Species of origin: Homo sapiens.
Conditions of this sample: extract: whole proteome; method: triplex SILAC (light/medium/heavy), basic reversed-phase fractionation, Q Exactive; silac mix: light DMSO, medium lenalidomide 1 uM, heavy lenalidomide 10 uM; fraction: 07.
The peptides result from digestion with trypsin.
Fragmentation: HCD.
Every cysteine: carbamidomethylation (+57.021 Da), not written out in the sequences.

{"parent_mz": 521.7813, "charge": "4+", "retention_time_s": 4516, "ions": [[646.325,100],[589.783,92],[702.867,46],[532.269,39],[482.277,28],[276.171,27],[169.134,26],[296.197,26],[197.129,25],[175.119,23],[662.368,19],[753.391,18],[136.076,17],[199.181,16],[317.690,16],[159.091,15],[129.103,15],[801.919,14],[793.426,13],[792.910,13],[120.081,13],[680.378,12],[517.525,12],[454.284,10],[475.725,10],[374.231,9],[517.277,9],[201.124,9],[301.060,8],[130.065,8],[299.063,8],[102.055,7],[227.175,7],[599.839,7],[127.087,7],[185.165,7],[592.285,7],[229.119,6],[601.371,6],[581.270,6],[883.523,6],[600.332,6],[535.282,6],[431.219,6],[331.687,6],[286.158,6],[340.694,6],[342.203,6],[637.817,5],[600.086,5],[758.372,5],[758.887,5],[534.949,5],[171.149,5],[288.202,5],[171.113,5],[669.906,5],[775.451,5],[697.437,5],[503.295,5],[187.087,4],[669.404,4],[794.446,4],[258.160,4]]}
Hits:
1. PVVWPTLLDLSRDECKR | 99%
Calculated mass: 2083.0884 Da | Mass error: +3.7 ppm | Species: Homo sapiens | Observed mass: 2083.096 Da | Order not shown by the fragments: P1-V2, S11-D13, E14-K16
Fragment ions: [(646.33, "y10²⁺"), (589.78, "y9²⁺"), (702.87, "y11²⁺"), (532.27, "y8²⁺"), (482.28, "b4"), (169.13, "a2"), (296.20, "b3"), (197.13, "b2"), (175.12, "y1"), (662.37, "b6-H2O"), (753.39, "y12²⁺"), (199.18, "internal LL-CO"), (159.09, "imm. W"), (801.92, "y13²⁺"), (792.91, "y13-H2O²⁺"), (680.38, "b6"), (517.53, "parent-NH3⁴⁺"), (454.28, "a4"), (475.73, "y7²⁺"), (517.28, "parent-H2O⁴⁺"), (201.12, "internal LS"), (102.06, "imm. E"), (227.18, "internal LL"), (592.29, "y4"), (229.12, "internal LD"), (581.27, "y9-NH3²⁺"), (535.28, "y13³⁺ M+1"), (431.22, "y10³⁺"), (286.16, "internal VW"), (342.20, "internal LLD"), (637.82, "y10-NH3²⁺"), (534.95, "y13³⁺"), (775.45, "b7-H2O"), (258.16, "internal VW-CO")]